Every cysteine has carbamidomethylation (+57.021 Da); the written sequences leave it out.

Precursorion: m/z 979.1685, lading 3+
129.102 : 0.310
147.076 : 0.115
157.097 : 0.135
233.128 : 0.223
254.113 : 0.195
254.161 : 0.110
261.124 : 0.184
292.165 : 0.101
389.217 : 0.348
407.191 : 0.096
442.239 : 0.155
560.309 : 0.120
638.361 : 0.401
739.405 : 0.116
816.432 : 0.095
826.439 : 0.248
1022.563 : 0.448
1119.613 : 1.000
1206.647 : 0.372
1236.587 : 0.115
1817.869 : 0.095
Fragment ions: y1-H2O+ 129.10 | a2+ 147.08 | int(PY-CO) 233.13 | b3-H2O+ 254.11 | int(PR) 254.16 | int(PY) 261.12 | int(YK) 292.17 | int(PYK) 389.22 | y4+ 442.24 | y11++ 560.31 | y6+ 638.36 | y7+ 739.41 | b7+ 816.43 | y8+ 826.44 | y10+ 1022.56 | y11+ 1119.61 | y12+ 1206.65
Assignment: SSPYKPRPPQSSTGSTASPPVSTPVTGHK, probable
Mass error: +0.0 ppm | Share of listed intensity explained: 91% | Bonds covered: 8 of 28 | Species: Homo sapiens | Observed mass: 2934.484 Da | Residues the ladder does not order: S1-R7, P8-A17, P20-V21, P24-V25, T26-K29

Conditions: Sampled organism(s): Homo sapiens. Fragmentation type: HCD.